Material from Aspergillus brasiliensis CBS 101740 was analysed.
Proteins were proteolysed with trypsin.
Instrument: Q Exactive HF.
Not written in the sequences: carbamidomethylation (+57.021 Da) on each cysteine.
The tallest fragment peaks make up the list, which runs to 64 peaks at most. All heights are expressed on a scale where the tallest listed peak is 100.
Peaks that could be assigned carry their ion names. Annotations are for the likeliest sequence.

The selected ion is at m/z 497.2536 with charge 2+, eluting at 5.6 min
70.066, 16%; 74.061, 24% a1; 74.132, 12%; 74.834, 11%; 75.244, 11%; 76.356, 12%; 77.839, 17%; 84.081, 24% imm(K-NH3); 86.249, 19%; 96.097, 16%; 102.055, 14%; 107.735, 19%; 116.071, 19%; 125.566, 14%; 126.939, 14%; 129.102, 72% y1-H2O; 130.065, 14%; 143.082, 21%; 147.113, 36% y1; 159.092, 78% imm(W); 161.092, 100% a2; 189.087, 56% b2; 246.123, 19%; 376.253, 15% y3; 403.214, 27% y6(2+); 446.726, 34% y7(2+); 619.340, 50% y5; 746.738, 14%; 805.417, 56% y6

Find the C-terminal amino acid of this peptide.
Lysine, K.

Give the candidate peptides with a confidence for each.
TSWDQKTK
Probability correct: 0.99
Not ruled out: none

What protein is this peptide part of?
Nephrocystin 3-like N-terminal domain-containing protein (ASPBRDRAFT_162737, A0A1L9U5M6), residues 957 to 964.